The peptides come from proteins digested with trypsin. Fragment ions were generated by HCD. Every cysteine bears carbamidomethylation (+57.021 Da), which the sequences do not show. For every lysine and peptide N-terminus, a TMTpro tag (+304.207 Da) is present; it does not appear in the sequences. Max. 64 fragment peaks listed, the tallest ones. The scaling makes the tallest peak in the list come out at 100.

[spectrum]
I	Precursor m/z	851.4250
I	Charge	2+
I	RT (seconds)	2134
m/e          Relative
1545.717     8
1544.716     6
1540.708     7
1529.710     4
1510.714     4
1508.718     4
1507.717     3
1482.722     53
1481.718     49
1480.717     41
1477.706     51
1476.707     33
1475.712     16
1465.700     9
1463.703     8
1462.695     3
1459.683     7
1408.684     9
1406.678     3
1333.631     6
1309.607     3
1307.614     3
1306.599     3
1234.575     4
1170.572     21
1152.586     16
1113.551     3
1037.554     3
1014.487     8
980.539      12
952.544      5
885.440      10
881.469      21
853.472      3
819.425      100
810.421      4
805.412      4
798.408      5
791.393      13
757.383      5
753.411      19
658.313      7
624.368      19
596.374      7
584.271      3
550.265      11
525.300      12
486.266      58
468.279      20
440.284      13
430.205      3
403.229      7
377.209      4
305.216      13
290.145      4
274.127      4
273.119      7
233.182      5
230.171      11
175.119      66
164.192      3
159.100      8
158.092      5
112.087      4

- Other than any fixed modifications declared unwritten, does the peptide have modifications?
  Yes, list oxidation on M9.

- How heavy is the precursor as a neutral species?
  1700.835 Da, where the mass equals 2 times (m/z − 1.00728).

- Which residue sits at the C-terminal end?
  R, arginine.

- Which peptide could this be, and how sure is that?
  1. YGVEQVGDM[Oxidation]IDR	secure, 99%

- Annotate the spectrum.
  * 112.087 = Imm-R-NH3
* 158.092 = y1-NH3
* 175.119 = y1
* 273.119 = y2-NH3
* 290.145 = y2
* 305.216 = intact tag
* 403.229 = y3
* 440.284 = a1
* 468.279 = b1
* 486.266 = y4-CH4SO
* 525.300 = b2
* 550.265 = y4
* 596.374 = a3
* 624.368 = b3
* 658.313 = y6-CH4SO
* 753.411 = b4
* 757.383 = y7-CH4SO
* 819.425 = prec-CH4SO 2+
* 853.472 = a5
* 881.469 = b5
* 885.440 = y8-CH4SO
* 952.544 = a6
* 980.539 = b6
* 1014.487 = y9-CH4SO
* 1037.554 = b7
* 1113.551 = y10-CH4SO
* 1152.586 = b8
* 1170.572 = y11-CH4SO
* 1234.575 = y11
* 1510.714 = b11-NH3

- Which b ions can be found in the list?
  b1, b2, b3, b4, b5, b6, b7 and b8.

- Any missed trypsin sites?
  It has none.

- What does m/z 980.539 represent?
  m/z 980.539: b6, the first 6 residues (YGVEQV), charge 1+.

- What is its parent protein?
  Exocyst complex component 7 (EXOC7, Q9UPT5), residues 718 to 729.